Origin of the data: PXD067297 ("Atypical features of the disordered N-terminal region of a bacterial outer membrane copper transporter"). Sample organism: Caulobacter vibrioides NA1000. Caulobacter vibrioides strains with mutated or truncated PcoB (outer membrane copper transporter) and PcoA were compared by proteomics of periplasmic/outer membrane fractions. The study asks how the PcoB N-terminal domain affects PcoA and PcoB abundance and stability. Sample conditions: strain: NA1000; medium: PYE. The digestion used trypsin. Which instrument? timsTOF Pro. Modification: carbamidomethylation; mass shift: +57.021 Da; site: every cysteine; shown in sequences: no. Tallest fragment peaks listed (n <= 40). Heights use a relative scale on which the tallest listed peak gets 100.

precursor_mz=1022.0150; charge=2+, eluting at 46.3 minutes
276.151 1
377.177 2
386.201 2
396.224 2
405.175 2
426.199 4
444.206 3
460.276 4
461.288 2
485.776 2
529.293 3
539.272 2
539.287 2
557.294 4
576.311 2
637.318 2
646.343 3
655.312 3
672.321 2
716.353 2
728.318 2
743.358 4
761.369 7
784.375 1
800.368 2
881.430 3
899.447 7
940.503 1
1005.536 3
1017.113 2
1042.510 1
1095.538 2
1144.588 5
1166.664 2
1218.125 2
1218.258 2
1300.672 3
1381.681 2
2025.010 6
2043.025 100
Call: LQDSLDAGVGNLVDADLAKE
P(correct): 99%
Elemental formula: C86H143N23O34; Monoisotopic mass: 2042.0168 Da; Explained intensity: 76%; Cleavages seen: 10 of 19; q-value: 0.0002; Observed mass: 2042.015 Da
Marked peaks: y2 at 276.151, b4-H2O at 426.199, b4 at 444.206, y4 at 460.276, b5-H2O at 539.287, b5 at 557.294, y6 at 646.343, b6 at 672.321, b7 at 743.358, y7 at 761.369, b8 at 800.368, b9-H2O at 881.430, b9 at 899.447, y11 at 1144.588, y13 at 1300.672, parent at 2043.025